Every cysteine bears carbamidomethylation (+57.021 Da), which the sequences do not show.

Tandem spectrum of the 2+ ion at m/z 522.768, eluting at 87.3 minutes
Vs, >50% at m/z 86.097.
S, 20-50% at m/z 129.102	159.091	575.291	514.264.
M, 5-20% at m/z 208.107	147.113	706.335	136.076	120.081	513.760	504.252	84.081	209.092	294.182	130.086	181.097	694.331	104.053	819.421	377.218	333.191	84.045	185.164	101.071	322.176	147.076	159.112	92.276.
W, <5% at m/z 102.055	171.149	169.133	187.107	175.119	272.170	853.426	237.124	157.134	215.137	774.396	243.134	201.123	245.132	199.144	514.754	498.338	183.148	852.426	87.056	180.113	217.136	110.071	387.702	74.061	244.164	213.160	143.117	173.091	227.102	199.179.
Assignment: QPIMAGNWK
Confidence: 99%
Monoisotopic mass: 1043.5222 Da; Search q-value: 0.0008; Precursor neutral mass: 1043.521 Da; Residues the ladder does not order: Q1-P2, G6-N7
What each peak is: 86.097 L/I immonium, 129.102 y1-H2O, 159.091 W immonium, 575.291 y5, 514.264 precursor-NH3^2, 208.107 b2-H2O, 147.113 y1, 706.335 y6, 513.760 precursor-H2O^2, 504.252 y4, 84.081 K-NH3 immonium, 209.092 b2-NH3, 130.086 y1-NH3, 694.331 b7-H2O, 104.053 M immonium, 819.421 y7, 333.191 y2, 84.045 Q-NH3 immonium, 101.071 a1, 322.176 b3-NH3, 245.132 internal IM, 87.056 N immonium, 217.136 internal IM-CO

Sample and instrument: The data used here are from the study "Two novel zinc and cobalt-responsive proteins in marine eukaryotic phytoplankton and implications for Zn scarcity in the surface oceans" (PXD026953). The sample: organism: Thalassiosira pseudonana; strain: CCMP1335; material: whole cells; treatment: zinc added (no cobalt); time: log phase; medium: EDTA-buffered trace metal seawater medium. Protein cleavage by trypsin. Acquisition was done on Q Exactive.